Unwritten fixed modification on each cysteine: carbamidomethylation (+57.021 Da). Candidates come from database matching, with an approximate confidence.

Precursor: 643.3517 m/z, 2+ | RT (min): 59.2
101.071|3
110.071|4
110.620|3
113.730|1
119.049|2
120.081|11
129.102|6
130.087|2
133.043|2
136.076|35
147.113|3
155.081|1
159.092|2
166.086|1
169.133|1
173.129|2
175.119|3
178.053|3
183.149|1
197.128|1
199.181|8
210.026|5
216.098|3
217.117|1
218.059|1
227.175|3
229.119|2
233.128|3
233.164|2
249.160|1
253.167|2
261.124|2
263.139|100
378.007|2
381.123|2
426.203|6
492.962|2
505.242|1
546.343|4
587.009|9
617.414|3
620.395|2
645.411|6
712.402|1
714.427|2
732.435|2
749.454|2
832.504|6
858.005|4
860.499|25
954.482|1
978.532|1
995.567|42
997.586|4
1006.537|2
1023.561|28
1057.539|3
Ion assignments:
ion	m/z
y1	166.086
y2	263.139
y3	426.203
b4	546.343
b5	645.411
b6	732.435
b7	860.499
b8	1023.561
b2-NH3	253.167
b6-H2O	714.427
b8-NH3	1006.537
a5	617.414
a7	832.504
a8	995.567
int. SQ	216.098
int. YP-CO	233.128
int. YP	261.124
imm. Q	101.071
imm. F	120.081
imm. Y	136.076
Proposed peptide: LRIYVSQYPF
Match confidence: almost certain
Other contenders: none
Mass error: +1.7 ppm | Bonds covered: 6 of 9 | From protein: EGF-like domain-containing protein (FBLN5, A0ABI7XU86) | Species: Felis catus

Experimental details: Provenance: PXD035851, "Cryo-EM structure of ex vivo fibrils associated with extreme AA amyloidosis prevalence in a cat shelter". The sample comes from Felis catus. Enzymatic digestion was performed using trypsin. MS2 spectra: HCD, acquired on Q Exactive.